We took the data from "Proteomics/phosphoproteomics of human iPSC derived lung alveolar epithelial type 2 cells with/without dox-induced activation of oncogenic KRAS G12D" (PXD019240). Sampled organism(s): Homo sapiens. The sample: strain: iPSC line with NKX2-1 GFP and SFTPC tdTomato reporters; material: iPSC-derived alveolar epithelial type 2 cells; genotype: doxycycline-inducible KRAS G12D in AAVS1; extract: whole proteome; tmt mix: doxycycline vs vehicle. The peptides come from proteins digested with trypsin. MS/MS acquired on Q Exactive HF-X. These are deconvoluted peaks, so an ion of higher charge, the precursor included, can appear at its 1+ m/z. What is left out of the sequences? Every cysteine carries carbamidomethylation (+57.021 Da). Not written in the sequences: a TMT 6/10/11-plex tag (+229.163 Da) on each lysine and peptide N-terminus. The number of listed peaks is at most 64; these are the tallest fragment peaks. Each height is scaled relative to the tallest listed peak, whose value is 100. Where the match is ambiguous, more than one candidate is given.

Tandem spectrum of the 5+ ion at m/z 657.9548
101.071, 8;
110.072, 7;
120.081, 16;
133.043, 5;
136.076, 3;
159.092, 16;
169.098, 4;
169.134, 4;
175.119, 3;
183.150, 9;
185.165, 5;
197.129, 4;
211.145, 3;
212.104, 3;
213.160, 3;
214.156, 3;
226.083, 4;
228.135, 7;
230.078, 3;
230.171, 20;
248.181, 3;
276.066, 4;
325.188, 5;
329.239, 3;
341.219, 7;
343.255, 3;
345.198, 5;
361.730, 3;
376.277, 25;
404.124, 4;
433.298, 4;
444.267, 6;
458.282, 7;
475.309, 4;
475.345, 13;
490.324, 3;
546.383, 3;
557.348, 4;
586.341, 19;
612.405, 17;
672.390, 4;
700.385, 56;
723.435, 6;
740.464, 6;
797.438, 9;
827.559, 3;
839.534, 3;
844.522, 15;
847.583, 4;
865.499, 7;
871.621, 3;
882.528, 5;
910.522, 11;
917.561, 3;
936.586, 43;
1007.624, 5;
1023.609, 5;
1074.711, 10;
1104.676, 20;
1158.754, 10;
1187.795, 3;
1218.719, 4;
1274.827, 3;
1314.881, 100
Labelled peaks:
376.277 y1
475.345 y2
612.405 y3
740.464 y4
839.534 y5
936.586 y6
1007.624 y7
1104.676 y8
1218.719 y9
345.198 b1
458.282 b2
586.341 b3
700.385 b4
797.438 b5
910.522 b6
1023.609 b7
723.435 y4-NH3
672.390 a4
882.528 a6
169.098 int(PA)
169.134 int(PV-CO)
183.150 int(PI-CO)
185.165 int(IV-CO)
197.129 int(PV)
211.145 int(PI)
212.104 int(NP)
213.160 int(IV)
228.135 int(VQ)
230.078 int(DN)
276.066 int(CD)
325.188 int(NPI)
341.219 int(IVQ)
404.124 int(CDQ)
101.071 immonium Q
110.072 immonium H
133.043 immonium C(cam)
159.092 immonium W
230.171 tag ion
Suggested sequence: DLQNPIIVQLCDQWDNPAPVQHVK
Conf.: firm, 99%
Close rivals: nothing close
Modifications: only the fixed ones
Precursor mass error: -0.2 ppm
Explained intensity: 63%
Bond coverage: 16 of 23
Measured neutral mass: 3284.738 Da